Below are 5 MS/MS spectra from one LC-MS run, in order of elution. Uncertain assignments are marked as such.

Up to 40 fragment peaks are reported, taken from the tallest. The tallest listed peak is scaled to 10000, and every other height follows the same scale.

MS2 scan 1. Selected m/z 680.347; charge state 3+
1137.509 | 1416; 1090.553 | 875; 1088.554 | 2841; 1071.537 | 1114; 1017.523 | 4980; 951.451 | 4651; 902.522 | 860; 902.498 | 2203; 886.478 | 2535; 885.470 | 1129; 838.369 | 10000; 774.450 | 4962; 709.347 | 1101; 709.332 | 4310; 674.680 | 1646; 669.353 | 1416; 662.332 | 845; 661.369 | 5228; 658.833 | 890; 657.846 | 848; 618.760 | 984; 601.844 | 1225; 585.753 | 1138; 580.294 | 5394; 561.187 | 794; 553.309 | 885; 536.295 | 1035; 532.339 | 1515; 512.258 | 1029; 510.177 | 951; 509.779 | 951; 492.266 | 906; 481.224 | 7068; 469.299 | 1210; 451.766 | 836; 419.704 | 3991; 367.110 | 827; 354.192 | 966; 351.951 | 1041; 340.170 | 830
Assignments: 481.22 = b4 | 580.29 = b5 | 661.37 = y5 | 674.68 = parent-NH3+++ | 709.33 = b6 | 774.45 = y6 | 838.37 = b7 | 885.47 = y7-NH3 | 902.50 = y7 | 951.45 = b8 | 1017.52 = y8 | 1071.54 = y9-NH3 | 1088.55 = y9 | 1137.51 = b10
Proposed sequence: [+57.0215]-HSQAVEELADQLEQTKR - 35%; H[+57.0215]SQAVEELADQLEQTKR - 25%
Too few site-determining ions to place the modification firmly.

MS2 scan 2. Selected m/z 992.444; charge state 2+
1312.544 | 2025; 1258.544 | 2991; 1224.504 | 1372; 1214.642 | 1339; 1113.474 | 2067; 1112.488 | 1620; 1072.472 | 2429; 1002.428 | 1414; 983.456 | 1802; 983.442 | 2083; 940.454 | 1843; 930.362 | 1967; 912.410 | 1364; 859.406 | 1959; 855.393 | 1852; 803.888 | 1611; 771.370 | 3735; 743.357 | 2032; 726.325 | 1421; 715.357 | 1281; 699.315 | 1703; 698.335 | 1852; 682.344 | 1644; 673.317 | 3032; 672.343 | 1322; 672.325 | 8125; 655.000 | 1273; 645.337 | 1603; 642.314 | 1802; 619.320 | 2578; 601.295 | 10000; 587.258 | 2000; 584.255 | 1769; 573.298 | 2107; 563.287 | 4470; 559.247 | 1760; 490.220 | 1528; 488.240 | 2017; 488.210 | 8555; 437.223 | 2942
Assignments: 584.26 = b5-NH3 | 672.33 = b6 | 715.36 = a7 | 726.33 = y5 | 743.36 = b7 | 803.89 = y13-H2O++ | 912.41 = y6 | 983.44 = y7 | 1072.47 = b10 | 1112.49 = y8 | 1224.50 = y9-NH3 | 1258.54 = b11 | 1312.54 = y10
Proposed sequence: TEEQIAAEEAWYE[+57.0215]TEK - 20%; TEEQIAAEEAWYETE[+57.0215]K - 20%
Too few site-determining ions to place the modification firmly.

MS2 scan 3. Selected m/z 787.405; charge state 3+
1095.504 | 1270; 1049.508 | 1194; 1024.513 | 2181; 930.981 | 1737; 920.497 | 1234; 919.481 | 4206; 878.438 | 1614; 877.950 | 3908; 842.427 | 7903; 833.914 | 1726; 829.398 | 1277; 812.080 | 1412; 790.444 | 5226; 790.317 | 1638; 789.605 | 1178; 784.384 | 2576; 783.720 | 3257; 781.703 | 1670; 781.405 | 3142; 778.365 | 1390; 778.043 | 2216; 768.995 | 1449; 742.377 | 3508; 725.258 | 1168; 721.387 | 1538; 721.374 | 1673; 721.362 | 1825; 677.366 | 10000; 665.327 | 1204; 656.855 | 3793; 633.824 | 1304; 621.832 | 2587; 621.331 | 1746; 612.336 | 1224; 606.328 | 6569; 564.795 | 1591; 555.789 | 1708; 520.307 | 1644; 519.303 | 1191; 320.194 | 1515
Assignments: 606.33 = y6 | 621.33 = b10++ | 621.83 = b10++ isotope | 677.37 = y7 | 721.36 = b12++ | 742.38 = b6 | 781.41 = parent-H2O+++ | 790.44 = y8 | 833.91 = b14-NH3++ | 842.43 = b14++ | 877.95 = b15++ | 919.48 = y9 | 930.98 = y17++
Proposed sequence: [+57.0215]-KQADLEKEELAEELASSLSGR - 30%

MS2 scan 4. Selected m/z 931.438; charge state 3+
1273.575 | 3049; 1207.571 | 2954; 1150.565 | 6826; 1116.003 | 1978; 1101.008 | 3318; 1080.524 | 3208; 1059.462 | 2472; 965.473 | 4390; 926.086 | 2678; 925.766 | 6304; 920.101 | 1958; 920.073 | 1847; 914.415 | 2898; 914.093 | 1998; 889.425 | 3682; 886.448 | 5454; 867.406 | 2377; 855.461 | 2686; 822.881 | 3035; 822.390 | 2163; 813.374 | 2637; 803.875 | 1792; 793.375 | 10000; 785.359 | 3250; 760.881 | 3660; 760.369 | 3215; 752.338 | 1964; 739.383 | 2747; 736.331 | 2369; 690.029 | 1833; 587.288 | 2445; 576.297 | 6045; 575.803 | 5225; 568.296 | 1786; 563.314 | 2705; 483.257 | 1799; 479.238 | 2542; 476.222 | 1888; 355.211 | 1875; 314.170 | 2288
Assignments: 736.33 = y13-NH3++ | 739.38 = y6 | 760.37 = b16++ | 793.38 = y14++ | 813.37 = y15-NH3++ | 886.45 = y7 | 914.42 = y17++ | 925.77 = parent-NH3+++ | 965.47 = b10 | 1101.01 = b22++ | 1150.57 = b12 | 1207.57 = b13 | 1273.58 = y11
Proposed sequence: HTGPGILSMANAGPNTN[+0.9840]GSQFFIC[+57.0215]TAK - 75%; HTGPGILSMANAGPNTNGSQ[+0.9840]FFIC[+57.0215]TAK - 10%
Too few site-determining ions to place the modification firmly.

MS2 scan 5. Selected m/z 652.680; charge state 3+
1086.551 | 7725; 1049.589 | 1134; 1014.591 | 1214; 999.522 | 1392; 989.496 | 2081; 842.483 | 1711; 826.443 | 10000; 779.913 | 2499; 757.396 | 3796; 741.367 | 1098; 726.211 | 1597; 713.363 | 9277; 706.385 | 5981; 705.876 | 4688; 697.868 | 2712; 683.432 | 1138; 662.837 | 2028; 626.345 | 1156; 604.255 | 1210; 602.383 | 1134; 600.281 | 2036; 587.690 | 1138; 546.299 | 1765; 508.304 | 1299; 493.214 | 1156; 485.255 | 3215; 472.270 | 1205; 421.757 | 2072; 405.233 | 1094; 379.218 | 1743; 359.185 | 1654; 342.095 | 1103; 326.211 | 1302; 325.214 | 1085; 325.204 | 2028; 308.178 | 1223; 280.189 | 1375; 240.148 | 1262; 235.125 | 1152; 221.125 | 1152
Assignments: 485.26 = y4 | 546.30 = b5 | 600.28 = y5 | 705.88 = y12++ | 713.36 = y6 | 757.40 = b7 | 826.44 = y7 | 989.50 = y8 | 1086.55 = y9
Proposed sequence: LGLDFPNLPYLIDGSH[+57.0215]K - 70%

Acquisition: The sample was obtained from Mus musculus. The study asks which proteins interact with or lie close to the radial spoke 3 protein CFAP91 in mouse testis and sperm. Testis lysates from wild-type mice and from Cfap91 knockout mice rescued with a CFAP91-BioID2-3xFLAG transgene were immunoprecipitated with anti-FLAG. Sperm from the same genotypes were biotin-labelled and streptavidin pull-downs were analysed by LC-MS/MS. Experimental condition: method: nanoLC-MS/MS, timsTOF Pro. Digestion protease: trypsin.